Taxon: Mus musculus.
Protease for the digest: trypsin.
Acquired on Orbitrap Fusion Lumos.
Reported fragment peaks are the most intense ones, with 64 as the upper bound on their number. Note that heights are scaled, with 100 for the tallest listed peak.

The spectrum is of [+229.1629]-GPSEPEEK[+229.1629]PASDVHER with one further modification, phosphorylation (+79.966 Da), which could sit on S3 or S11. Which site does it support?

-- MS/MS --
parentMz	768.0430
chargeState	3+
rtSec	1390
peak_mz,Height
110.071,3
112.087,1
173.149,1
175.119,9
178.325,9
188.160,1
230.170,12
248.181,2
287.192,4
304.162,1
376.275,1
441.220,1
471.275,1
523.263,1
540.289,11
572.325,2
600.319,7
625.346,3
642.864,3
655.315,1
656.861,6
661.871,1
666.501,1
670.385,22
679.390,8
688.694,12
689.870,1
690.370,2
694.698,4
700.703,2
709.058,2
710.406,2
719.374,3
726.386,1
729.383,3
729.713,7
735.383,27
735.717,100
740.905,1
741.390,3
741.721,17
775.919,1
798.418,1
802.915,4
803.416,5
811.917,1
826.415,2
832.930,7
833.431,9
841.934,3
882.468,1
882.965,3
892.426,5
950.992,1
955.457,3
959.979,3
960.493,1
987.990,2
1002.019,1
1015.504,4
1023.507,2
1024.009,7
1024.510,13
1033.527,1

Fits S11, not S3: b4 at 600.319, b8²⁺ at 656.861 and b7 at 955.457. It is on S11, making the peptide [+229.1629]-GPSEPEEK[+229.1629]PAS[+79.9663]DVHER.

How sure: very high
Annotation:
735.383  precursor-H3PO4³⁺
230.170  whole tag
540.289  y4
175.119  y1
833.431  b12-H3PO4²⁺ isotope
600.319  b4
832.930  b12-H3PO4²⁺
656.861  b8²⁺
803.416  y12-H3PO4²⁺ isotope
892.426  y8-H3PO4
802.915  y12-H3PO4²⁺
287.192  b1
955.457  b7
110.071  immonium H
625.346  y9-H3PO4²⁺
826.415  b6
572.325  a4
690.370  y10-H3PO4²⁺ isotope
441.220  y3
655.315  y5
112.087  immonium R-NH3
523.263  y4-NH3
689.870  y10-H3PO4²⁺
740.905  b10²⁺
471.275  b3
882.468  b13-H3PO4²⁺
304.162  y2
950.992  b14-H3PO4²⁺
798.418  a6